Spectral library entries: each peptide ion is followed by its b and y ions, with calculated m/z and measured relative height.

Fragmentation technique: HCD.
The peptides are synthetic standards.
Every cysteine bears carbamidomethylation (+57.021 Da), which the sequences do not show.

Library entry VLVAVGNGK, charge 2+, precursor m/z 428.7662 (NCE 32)
<peaks>
147.113 = 602 <y1>
188.103 = 10 <y4^2+>
204.134 = 42 <y2>
213.160 = 887 <b2>
312.228 = 88 <b3>
318.177 = 69 <y3>
322.690 = 17 <y7^2+>
375.199 = 279 <y4>
383.265 = 59 <b4>
474.267 = 395 <y5>
482.334 = 6 <b5>
545.304 = 999 <y6>
644.373 = 849 <y7>
710.420 = 14 <b8>
757.457 = 99 <y8>
</peaks>

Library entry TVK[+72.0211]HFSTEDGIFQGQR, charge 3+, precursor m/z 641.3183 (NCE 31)
<peaks>
175.119 = 218 <y1>
201.123 = 104 <b2>
244.632 = 14 <y4^2+>
269.653 = 8 <b4^2+>
303.178 = 34 <y2>
318.167 = 222 <y5^2+>
360.199 = 353 <y3>
386.703 = 2 <b6^2+>
401.239 = 38 <b3>
488.258 = 404 <y4>
538.298 = 84 <b4>
559.262 = 58 <b9^2+>
587.772 = 59 <b10^2+>
619.294 = 53 <y11^2+>
635.326 = 999 <y5>
685.367 = 81 <b5>
748.410 = 52 <y6>
761.358 = 14 <y13^2+>
772.399 = 41 <b6>
805.432 = 146 <y7>
861.416 = 2 <y14^2+>
873.446 = 51 <b7>
920.458 = 165 <y8>
1002.489 = 40 <b8>
1049.501 = 45 <y9>
1117.516 = 22 <b9>
1150.549 = 28 <y10>
1174.537 = 285 <b10>
1237.581 = 3 <y11>
1287.622 = 76 <b11>
1384.649 = 9 <y12>
1434.690 = 11 <b12>
</peaks>

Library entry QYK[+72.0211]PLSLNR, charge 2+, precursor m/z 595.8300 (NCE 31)
<peaks>
175.119 = 87 <y1>
289.162 = 27 <y2>
292.129 = 82 <b2>
350.211 = 98 <y6^2+>
351.695 = 3 <b5^2+>
402.246 = 36 <y3>
450.269 = 57 <y7^2+>
489.278 = 167 <y4>
492.245 = 109 <b3>
589.298 = 16 <b4>
602.362 = 64 <y5>
699.415 = 999 <y6>
899.531 = 190 <y7>
902.498 = 1 <b7>
1016.541 = 11 <b8>
1062.594 = 13 <y8>
</peaks>

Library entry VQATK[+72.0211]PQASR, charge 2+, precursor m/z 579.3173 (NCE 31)
<peaks>
175.119 = 223 <y1>
228.134 = 594 <b2>
262.151 = 48 <y2>
279.653 = 12 <y5^2+>
299.171 = 194 <b3>
333.188 = 33 <y3>
349.198 = 7 <b6^2+>
379.711 = 60 <y6^2+>
400.219 = 35 <b4>
430.235 = 18 <y7^2+>
461.247 = 27 <y4>
465.754 = 9 <y8^2+>
529.783 = 10 <y9^2+>
558.299 = 950 <y5>
600.335 = 21 <b5>
758.416 = 174 <y6>
859.463 = 407 <y7>
896.484 = 3 <b8>
930.500 = 999 <y8>
1058.559 = 34 <y9>
</peaks>

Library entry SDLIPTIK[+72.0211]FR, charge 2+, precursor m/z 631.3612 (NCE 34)
<peaks>
175.119 = 91 <y1>
203.066 = 88 <b2>
316.150 = 310 <b3>
322.187 = 22 <y2>
417.248 = 101 <y6^2+>
429.234 = 22 <b4>
522.303 = 29 <y3>
635.388 = 49 <y4>
736.435 = 65 <y5>
833.488 = 999 <y6>
946.572 = 38 <y7>
1059.656 = 9 <y8>
</peaks>

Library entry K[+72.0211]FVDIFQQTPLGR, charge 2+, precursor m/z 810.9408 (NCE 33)
<peaks>
175.119 = 188 <y1>
232.140 = 112 <y2>
345.224 = 28 <y3>
348.192 = 560 <b2>
442.277 = 509 <y4>
447.260 = 405 <b3>
530.301 = 10 <y9^2+>
543.325 = 251 <y5>
562.287 = 377 <b4>
671.383 = 241 <y6>
675.371 = 53 <b5>
799.442 = 350 <y7>
822.440 = 15 <b6>
946.510 = 999 <y8>
1059.595 = 441 <y9>
1174.621 = 984 <y10>
1273.690 = 865 <y11>
1420.758 = 192 <y12>
</peaks>